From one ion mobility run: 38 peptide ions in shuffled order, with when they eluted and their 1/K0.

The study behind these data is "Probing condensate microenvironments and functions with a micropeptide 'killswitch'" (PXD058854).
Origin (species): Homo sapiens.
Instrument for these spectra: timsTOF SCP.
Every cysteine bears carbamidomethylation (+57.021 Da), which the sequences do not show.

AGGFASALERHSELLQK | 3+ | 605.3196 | 32.5 min | 0.873
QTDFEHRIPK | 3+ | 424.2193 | 16.7 min | 0.714
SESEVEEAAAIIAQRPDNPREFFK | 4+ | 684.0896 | 45.2 min | 0.933
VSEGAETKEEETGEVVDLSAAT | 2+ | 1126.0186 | 31.7 min | 1.212
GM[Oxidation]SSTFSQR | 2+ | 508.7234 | 16.1 min | 0.823
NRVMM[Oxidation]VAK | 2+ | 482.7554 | 11.9 min | 0.846
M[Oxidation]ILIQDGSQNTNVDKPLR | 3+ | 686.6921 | 32.3 min | 0.926
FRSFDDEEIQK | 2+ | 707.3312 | 22.5 min | 0.985
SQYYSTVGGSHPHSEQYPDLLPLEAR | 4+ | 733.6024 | 38.7 min | 0.985
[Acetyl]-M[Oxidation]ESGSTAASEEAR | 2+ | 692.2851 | 12.6 min | 1.021
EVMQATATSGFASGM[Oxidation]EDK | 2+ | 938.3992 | 30.7 min | 1.126
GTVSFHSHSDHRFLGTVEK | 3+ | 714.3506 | 20.0 min | 0.939
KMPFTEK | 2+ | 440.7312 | 16.7 min | 0.779
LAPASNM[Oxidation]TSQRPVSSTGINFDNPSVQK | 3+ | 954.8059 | 33.6 min | 1.007
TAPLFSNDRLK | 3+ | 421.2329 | 26.7 min | 0.739
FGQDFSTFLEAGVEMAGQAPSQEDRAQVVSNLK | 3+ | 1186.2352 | 56.0 min | 1.251
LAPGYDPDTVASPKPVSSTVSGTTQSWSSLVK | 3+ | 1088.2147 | 42.6 min | 1.154
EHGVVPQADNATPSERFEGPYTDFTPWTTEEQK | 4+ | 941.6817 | 42.1 min | 0.942
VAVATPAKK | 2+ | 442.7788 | 11.4 min | 0.819
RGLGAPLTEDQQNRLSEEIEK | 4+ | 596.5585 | 31.0 min | 0.880
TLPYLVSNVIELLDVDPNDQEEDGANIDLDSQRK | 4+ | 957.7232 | 63.0 min | 1.131
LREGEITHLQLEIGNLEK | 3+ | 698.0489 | 40.3 min | 0.910
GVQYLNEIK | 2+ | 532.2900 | 28.9 min | 0.877
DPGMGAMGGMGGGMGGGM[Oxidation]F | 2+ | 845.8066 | 42.7 min | 1.054
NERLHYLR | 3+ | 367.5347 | 14.2 min | 0.711
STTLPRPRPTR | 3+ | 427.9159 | 13.2 min | 0.777
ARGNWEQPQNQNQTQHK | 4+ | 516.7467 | 11.4 min | 0.798
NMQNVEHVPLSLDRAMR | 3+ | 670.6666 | 33.6 min | 0.937
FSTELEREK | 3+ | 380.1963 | 16.8 min | 0.707
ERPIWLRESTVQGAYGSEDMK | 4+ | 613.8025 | 33.0 min | 0.904
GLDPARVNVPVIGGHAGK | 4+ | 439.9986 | 32.4 min | 0.742
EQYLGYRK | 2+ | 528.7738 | 14.9 min | 0.850
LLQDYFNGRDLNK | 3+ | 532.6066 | 39.6 min | 0.789
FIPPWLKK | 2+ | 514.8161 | 36.3 min | 0.864
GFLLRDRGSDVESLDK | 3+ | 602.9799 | 28.9 min | 0.845
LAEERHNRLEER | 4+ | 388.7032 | 11.1 min | 0.721
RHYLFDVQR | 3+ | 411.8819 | 23.8 min | 0.742
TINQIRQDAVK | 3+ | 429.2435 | 16.4 min | 0.752